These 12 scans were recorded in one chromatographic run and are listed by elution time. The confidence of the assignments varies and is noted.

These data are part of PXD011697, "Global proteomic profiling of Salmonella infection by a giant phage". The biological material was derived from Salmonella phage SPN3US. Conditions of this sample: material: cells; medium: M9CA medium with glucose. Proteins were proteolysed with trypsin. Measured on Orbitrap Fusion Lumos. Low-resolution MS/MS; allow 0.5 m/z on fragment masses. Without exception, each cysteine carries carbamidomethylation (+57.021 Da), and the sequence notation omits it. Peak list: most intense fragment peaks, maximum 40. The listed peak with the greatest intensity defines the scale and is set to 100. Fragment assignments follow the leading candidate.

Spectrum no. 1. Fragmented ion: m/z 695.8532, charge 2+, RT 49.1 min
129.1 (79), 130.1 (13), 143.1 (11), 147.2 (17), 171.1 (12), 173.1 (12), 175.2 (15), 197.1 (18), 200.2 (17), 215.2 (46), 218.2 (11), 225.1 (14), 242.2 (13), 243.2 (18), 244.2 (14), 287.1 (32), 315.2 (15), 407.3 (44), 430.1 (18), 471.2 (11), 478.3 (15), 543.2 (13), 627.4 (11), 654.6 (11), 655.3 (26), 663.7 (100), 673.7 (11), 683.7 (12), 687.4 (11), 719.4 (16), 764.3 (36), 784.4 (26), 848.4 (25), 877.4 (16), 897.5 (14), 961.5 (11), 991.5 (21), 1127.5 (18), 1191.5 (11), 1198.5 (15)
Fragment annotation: 175.2 y1+, 719.4 y7+, 848.4 y8+, 961.5 y9+, 1191.5 y11+, 200.2 b2+, 315.2 b3+, 430.1 b4+, 543.2 b5+, 655.3 b6-NH3+, 1127.5 b11-H2O+, 287.1 a3+
Sequences that fit:
- KADDIEALM[Oxidation]AAAR (prob. 0.98)
Mods: oxidation on M9
Matched intensity: 26%
Observed mass: 1389.692 Da

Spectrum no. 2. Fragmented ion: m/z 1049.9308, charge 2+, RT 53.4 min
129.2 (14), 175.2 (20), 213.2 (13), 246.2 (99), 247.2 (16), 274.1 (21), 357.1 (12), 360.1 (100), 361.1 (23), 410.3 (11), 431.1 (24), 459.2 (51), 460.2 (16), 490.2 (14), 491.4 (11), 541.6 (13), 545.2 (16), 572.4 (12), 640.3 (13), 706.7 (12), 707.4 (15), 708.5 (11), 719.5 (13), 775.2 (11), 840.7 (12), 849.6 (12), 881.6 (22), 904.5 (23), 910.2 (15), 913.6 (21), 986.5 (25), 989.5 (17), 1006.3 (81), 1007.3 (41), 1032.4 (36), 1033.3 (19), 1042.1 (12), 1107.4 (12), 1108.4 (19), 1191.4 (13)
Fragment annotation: 175.2 y1+, 707.4 y5+, 1006.3 y8+, 1107.4 y9+, 913.6 y15++, 274.1 b2+, 904.5 y15-H2O++, 246.2 a2+, 1007.3 y8+ M+1
Sequences that fit:
- CIPDM[Oxidation]VIM[Oxidation]TPSDENECR (prob. 0.90)
Mods: oxidation on M5 and oxidation on M8
Matched intensity: 35%
Observed mass: 2097.847 Da

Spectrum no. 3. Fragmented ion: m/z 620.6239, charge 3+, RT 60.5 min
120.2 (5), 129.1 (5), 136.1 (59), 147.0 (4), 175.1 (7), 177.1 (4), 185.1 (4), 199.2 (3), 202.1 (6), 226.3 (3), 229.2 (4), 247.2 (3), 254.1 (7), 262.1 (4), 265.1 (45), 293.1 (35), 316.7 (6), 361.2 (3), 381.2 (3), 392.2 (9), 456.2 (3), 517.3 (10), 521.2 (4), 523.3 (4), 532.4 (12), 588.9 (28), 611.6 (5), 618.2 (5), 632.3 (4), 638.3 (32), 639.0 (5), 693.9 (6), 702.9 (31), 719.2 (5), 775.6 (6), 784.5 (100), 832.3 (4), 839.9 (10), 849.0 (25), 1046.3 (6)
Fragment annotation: 175.1 y1+, 361.2 y2+, 517.3 y3+, 632.3 y4+, 316.7 y4++, 532.4 y8++, 588.9 y9++, 638.3 y10++, 702.9 y11++, 784.5 y12++, 849.0 y13++, 293.1 b2+, 456.2 b3+, 693.9 y11-H2O++, 839.9 y13-H2O++, 265.1 a2+, 136.1 immonium Y
Sequences that fit:
- YEYEVITTNDDRWR (prob. 0.99)
Mods: none
Matched intensity: 80%
Observed mass: 1858.850 Da

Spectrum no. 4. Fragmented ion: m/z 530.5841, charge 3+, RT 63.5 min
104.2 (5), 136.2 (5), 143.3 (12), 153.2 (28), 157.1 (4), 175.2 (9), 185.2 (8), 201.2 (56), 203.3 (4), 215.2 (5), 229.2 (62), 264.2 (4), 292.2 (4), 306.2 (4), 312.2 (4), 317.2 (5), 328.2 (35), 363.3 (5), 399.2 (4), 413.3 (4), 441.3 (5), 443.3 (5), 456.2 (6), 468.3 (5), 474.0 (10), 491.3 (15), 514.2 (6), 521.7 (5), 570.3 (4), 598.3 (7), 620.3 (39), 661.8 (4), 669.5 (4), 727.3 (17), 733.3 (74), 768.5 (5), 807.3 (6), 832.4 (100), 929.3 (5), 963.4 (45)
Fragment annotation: 175.2 y1+, 312.2 y2+, 443.3 y3+, 807.3 y6+, 661.8 y11++, 474.0 y12+++, 153.2 b2-H2O+, 143.3 a2+, 104.2 immonium M, 136.2 immonium Y
Sequences that fit:
- GIPSVDDVSNYMHR (prob. 0.90)
Mods: none
Matched intensity: 14%
Observed mass: 1588.730 Da

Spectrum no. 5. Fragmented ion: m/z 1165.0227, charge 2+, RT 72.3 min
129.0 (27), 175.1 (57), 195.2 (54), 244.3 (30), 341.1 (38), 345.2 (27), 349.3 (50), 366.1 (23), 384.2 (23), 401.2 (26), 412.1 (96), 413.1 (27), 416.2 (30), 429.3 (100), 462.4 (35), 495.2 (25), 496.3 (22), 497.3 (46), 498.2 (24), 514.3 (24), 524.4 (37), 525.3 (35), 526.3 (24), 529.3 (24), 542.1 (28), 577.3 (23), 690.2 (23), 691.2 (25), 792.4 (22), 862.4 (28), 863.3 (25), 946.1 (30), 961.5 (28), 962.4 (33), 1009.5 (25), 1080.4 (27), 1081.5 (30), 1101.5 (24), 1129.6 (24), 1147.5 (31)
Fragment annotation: 175.1 y1+, 349.3 y3+, 691.2 y7+, 862.4 b7+, 961.5 b8+, 495.2 y11-H2O++, 1080.4 a9+
Sequences that fit:
- NDVYRVDVM[Oxidation]DVSASAGNGNSSR (prob. 0.60)
Observed mass: 2328.031 Da

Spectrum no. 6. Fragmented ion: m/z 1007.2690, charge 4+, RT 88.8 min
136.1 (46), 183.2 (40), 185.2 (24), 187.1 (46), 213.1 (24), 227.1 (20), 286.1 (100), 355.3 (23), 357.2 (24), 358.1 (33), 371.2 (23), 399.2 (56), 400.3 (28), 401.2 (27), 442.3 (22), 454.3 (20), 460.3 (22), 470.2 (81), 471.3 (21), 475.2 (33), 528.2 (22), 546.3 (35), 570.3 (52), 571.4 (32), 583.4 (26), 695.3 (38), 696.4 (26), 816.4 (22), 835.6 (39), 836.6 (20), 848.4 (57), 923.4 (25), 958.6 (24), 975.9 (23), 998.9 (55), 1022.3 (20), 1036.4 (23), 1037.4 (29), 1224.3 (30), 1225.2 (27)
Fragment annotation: 570.3 y5+, 1022.3 y21++, 1224.3 y25++, 816.4 y25+++, 187.1 b2+, 286.1 b3+, 399.2 b4+, 470.2 b5+, 583.4 b6+, 357.2 y3-NH3+, 442.3 a5+, 371.2 a4+ or b8++, 835.6 y8+ or y17++, 136.1 immonium Y, 471.3 b5+ M+1
Sequences that fit:
- DAVLALGTEIATFNYPGHIASTNPHGTTAAQAGAHPVNLK (prob. 0.90)
Mods: none
Matched intensity: 45%
Observed mass: 4025.047 Da

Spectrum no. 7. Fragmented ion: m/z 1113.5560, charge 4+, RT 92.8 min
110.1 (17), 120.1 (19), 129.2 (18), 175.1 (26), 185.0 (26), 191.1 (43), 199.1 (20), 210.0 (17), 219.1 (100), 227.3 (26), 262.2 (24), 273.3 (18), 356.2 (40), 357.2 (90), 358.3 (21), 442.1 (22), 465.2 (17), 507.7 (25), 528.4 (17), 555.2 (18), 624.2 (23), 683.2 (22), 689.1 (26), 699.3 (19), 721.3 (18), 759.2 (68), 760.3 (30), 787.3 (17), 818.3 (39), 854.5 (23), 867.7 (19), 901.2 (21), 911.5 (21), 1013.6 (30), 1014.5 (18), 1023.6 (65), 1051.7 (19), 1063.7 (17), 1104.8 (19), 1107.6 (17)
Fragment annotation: 175.1 y1+, 1013.6 y8+, 854.5 y14++, 1023.6 y17++, 787.3 y20+++, 867.7 y23+++, 901.2 y24+++, 219.1 b2+, 191.1 a2+, 110.1 immonium H, 120.1 immonium F, 1014.5 y8+ M+1
Sequences that fit:
- AFVPEEFWEIDANTTTPSGEALPLQVTHQNDKPFRPVNR (prob. 0.60)
Observed mass: 4450.195 Da

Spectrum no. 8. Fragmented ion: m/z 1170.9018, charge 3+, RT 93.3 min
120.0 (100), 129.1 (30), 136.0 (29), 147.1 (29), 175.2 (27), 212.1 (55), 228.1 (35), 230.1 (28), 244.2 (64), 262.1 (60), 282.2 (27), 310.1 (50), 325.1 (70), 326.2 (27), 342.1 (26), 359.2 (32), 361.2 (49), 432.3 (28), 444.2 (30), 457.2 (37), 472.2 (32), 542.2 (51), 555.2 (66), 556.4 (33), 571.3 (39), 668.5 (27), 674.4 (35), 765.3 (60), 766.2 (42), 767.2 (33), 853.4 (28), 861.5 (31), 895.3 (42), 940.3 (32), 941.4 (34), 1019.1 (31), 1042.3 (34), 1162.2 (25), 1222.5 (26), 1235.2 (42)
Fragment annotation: 147.1 y1+, 432.3 y4+, 853.4 y15++, 1235.2 y21++, 1019.1 y26+++, 310.1 b3+, 457.2 b4+, 571.3 b5+, 895.3 b8+, 129.1 y1-H2O+, 230.1 y2-H2O+, 765.3 b7-NH3+, 282.2 a3+, 120.0 immonium F, 136.0 immonium Y
Sequences that fit:
- [Gln->pyro-Glu]-QVVFNPNLFPYENMEGKIDRPEEYADIATK (prob. 0.90)
Mods: cyclisation to pyroglutamate on the N-terminus
Matched intensity: 38%
Observed mass: 3509.684 Da

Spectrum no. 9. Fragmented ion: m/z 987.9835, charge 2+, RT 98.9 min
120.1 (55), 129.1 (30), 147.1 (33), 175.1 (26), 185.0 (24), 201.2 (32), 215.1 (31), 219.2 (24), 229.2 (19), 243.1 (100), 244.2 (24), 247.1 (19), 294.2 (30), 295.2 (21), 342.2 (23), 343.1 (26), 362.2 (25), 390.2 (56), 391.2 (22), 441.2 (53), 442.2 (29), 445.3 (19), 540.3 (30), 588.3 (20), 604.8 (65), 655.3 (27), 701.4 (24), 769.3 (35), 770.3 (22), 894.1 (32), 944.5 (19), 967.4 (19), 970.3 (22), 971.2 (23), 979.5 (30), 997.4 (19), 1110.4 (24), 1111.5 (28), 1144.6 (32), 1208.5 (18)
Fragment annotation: 147.1 y1+, 294.2 y2+, 441.2 y3+, 540.3 y4+, 655.3 y5+, 769.3 y6+, 1110.4 y9+, 243.1 b2+, 390.2 b3+, 129.1 y1-H2O+, 701.4 b6-NH3+, 215.1 a2+, 362.2 a3+, 120.1 immonium F, 770.3 y6+ M+1
Sequences that fit:
- LEFVDNFNNINDVFFK (prob. 0.99)
Mods: none
Matched intensity: 47%
Observed mass: 1973.952 Da

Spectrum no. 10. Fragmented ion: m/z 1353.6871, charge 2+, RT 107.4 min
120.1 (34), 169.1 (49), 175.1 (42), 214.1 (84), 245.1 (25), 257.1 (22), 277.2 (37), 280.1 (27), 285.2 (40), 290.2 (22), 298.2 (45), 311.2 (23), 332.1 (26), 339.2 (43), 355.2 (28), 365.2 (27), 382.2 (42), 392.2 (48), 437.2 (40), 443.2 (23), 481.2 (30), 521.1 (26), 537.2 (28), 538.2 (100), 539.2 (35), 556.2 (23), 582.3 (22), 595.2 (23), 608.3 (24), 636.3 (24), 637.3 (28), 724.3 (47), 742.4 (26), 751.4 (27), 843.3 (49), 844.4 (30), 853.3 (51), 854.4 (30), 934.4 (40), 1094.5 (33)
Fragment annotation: 365.2 y3+, 595.2 y5+, 742.4 y6+, 843.3 y7+, 214.1 b3+, 285.2 b4+, 382.2 b5+, 481.2 b6+, 582.3 b7+, 724.3 y6-H2O+, 257.1 a4+, 120.1 immonium F, 844.4 y7+ M+1
Sequences that fit:
- AAAAPVTGPLADFPIQETITFDDFAK (prob. 0.90)
Mods: none
Matched intensity: 33%
Observed mass: 2705.360 Da

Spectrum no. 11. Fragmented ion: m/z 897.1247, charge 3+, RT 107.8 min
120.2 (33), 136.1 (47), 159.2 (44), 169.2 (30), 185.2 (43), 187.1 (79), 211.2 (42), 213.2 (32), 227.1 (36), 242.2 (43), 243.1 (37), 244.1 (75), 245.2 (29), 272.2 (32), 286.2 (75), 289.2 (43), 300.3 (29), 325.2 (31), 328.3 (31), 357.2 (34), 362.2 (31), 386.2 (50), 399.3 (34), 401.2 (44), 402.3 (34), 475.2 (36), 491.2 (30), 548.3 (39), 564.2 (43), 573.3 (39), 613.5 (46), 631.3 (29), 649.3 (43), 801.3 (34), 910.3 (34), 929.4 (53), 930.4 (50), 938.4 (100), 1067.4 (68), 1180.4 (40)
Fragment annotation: 362.2 y4+, 491.2 y5+, 548.3 y6+, 649.3 y7+, 325.2 y7++, 938.4 y10+, 1067.4 y11+, 1180.4 y12+, 187.1 b2+, 286.2 b3+, 399.3 b4+, 631.3 y7-H2O+, 169.2 b2-H2O+, 159.2 a2+
Sequences that fit:
- SVVIDETTPAIGAGVVIEGTMTGEGGTK (prob. 0.90)
Mods: none
Matched intensity: 39%
Observed mass: 2688.352 Da

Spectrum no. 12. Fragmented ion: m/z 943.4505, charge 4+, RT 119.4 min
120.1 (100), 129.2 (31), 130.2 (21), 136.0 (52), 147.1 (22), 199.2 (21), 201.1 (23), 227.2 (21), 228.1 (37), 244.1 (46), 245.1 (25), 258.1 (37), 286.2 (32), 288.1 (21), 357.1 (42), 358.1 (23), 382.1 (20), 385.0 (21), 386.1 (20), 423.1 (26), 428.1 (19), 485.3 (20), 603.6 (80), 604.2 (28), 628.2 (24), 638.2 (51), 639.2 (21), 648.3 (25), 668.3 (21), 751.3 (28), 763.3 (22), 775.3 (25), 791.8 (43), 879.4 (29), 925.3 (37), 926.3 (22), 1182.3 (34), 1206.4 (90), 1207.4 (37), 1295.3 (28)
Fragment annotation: 147.1 y1+, 423.1 y3+, 638.2 y5+, 751.3 y6+, 879.4 y7+, 1206.4 y10+, 1295.3 y23++, 385.0 b4+, 628.2 b6+, 775.3 b7+, 1182.3 b10+, 648.3 b11++, 258.1 a3+, 357.1 a4+, 120.1 immonium F, 136.0 immonium Y, 639.2 y5+ M+1, 1207.4 y10+ M+1
Sequences that fit:
- VGEVDQFYDELFTGVVQSAVYAM[Oxidation]PTEQLSQFEK (prob. 0.90)
Mods: oxidation on M23
Matched intensity: 52%
Observed mass: 3769.773 Da